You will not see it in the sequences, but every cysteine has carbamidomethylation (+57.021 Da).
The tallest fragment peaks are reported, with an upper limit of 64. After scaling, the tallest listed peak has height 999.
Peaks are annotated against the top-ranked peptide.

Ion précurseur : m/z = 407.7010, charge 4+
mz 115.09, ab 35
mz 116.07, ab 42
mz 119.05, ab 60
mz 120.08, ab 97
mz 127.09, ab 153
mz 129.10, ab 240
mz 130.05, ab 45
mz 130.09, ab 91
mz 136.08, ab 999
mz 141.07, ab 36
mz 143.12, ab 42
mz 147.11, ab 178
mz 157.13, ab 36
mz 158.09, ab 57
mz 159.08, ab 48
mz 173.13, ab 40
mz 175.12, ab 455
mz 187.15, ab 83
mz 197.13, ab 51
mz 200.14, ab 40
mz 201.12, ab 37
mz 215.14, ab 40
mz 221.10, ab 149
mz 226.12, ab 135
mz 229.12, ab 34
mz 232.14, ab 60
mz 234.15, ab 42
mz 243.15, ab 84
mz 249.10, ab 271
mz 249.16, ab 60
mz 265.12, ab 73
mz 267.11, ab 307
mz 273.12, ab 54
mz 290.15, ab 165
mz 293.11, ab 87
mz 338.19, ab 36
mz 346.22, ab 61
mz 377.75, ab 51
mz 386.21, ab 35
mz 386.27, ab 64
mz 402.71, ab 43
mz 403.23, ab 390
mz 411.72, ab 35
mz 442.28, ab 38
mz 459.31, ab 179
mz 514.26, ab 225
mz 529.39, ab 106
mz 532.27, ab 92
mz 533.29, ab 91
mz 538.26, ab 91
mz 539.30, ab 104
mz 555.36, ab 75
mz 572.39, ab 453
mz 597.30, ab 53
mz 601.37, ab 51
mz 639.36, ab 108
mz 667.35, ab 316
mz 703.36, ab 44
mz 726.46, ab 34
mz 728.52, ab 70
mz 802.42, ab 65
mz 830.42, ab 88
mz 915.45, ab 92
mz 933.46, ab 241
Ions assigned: 136.08 is Imm-Y; 175.12 is y1; 403.23 is y3; 667.35 is int PGRVEQ; 267.11 is b2; 249.10 is b2-18; 933.46 is b8; 514.26 is y4-18; 290.15 is y2; 226.12 is b6^3+; 539.30 is int PGRVE; 915.45 is b8-18; 532.27 is y4; 293.11 is int YE; 265.12 is int YE-28; 158.09 is y1-17; 273.12 is y2-17; 201.12 is int VE-28; 386.21 is y3-17; 229.12 is int VE
Candidates, best first:
  EHPGRVEQYELDR, probability 0.99
PTMs: none
Formula: C69H106N22O24
Precursor mass error: -0.1 ppm
Explained intensity: 54%
Backbone bonds with an ion: 7 of 12
Order taken from the database: E1-H2, P3-V6, E7-Q8

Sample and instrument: Material from Enterobacter cloacae was analysed. Conditions of this sample: strain: ATCC 23355; material: cell lysate; extract: streptavidin enrichment of click-labelled proteins. Protease used: trypsin. The peptides were measured on Q Exactive Plus. Note that fragments of known charge are reported as if singly charged.